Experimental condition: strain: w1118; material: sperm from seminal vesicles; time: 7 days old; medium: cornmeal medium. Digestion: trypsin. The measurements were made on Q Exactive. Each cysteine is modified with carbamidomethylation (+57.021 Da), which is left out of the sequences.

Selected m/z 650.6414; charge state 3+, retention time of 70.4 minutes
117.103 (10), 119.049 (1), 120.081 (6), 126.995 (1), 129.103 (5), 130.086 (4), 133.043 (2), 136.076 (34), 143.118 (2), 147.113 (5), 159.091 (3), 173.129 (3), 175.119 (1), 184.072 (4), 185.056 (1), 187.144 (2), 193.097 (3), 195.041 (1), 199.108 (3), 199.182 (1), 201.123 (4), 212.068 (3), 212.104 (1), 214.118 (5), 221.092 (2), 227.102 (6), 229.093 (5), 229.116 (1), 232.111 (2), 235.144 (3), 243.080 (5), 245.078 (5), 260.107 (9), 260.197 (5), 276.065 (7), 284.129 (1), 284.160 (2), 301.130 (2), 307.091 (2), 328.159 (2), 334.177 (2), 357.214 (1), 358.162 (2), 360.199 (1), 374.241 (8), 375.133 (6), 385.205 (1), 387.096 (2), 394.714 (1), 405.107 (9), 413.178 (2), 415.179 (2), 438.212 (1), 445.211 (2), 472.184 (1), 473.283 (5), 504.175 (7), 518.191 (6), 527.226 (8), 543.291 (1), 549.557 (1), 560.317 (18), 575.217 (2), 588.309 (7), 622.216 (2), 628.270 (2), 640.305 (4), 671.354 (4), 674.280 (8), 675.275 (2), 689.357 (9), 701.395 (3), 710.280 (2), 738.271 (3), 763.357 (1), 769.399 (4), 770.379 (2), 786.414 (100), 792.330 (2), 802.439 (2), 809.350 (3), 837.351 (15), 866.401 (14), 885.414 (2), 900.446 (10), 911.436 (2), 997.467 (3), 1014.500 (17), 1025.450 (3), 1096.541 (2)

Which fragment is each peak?
147.113 -> y1, 260.197 -> y2, 374.241 -> y3, 560.317 -> y4, 689.357 -> y5, 786.414 -> y6, 900.446 -> y7, 1014.500 -> y8, 260.107 -> b2, 375.133 -> b3, 504.175 -> b4, 674.280 -> b6, 837.351 -> b7, 129.103 -> y1-18, 130.086 -> y1-17, 357.214 -> y3-17, 543.291 -> y4-17, 671.354 -> y5-18, 769.399 -> y6-17, 997.467 -> y8-17, 1096.541 -> y9-17, 232.111 -> a2, 809.350 -> a7, 193.097 -> int. GY-28, 199.108 -> int. PE-28, 212.104 -> int. NP, 214.118 -> int. VN, 221.092 -> int. GY, 227.102 -> int. PE, 229.093 -> int. NN, 245.078 -> int. DE, 276.065 -> int. CD, 301.130 -> int. WN, 328.159 -> int. VNN, 334.177 -> int. LGY, 358.162 -> int. DEL, 387.096 -> int. CDE-18, 405.107 -> int. CDE, 413.178 -> int. PEW, 415.179 -> int. DELG, 518.191 -> int. CDEL, 527.226 -> int. NPEW, 640.305 -> int. PEWNL, 133.043 -> imm. C(cam), 136.076 -> imm. Y, 159.091 -> imm. W

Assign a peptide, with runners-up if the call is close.
VCDELGYVNNPEWNLK
Reliability: 0.99

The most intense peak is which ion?
m/z 786.414 is labelled y6, which refers to the last 6 residues (PEWNLK), charge 1+.